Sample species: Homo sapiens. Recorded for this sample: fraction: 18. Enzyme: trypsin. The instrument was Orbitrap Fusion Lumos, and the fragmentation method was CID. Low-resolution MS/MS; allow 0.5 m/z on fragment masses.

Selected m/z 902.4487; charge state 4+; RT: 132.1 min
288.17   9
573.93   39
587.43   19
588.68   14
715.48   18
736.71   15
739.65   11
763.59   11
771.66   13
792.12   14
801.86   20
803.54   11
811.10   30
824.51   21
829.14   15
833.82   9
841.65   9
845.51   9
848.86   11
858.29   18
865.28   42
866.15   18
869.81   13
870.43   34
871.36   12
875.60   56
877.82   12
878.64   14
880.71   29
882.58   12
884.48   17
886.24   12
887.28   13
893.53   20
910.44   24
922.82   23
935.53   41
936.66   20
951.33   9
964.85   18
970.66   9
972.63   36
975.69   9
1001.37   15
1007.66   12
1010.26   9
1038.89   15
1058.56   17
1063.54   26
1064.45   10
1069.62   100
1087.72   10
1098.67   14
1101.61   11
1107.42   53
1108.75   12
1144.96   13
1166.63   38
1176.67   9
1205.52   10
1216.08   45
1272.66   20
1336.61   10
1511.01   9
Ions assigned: y2 +LR (288.17), y4 +WL (587.43), y5 +Q (715.48), y6 +Y (878.64), y7 +G (935.53), y8 +Q (1063.54), y9 +L (1176.67), y25+++ (1069.62), b6++ (573.93), b9++ +PPM (736.71), b11++ +EE (865.28), b13++ +DV (972.63), b14++ +G (1001.37), b15++ +D (1058.56), b17++ +TD (1166.63), b18++ +V (1216.08), b19++ +L (1272.66), b20++ +Q (1336.61), b23++ +GYQ (1511.01), y7 13C (936.66), y8 13C (1064.45)
Peptide call: [+229.1629]-DGEEK[+229.1629]EPPMEEDVGDTDVLQGYQWLLR
Chance of being right: 99%
PTMs: a TMT 6/10/11-plex tag on the N-terminus and a TMT 6/10/11-plex tag on K5
Share of listed intensity explained: 43%
Backbone bonds with an ion: 15 of 26
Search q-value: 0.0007
Source protein: Integrator complex subunit 1 (INTS1, Q8N201)
Residues: 1005-1031
Residues whose order the peaks leave open: D1-G2, E3-E6, P7-M9, D12-V13, T16-D17, W24-L25, L26-R27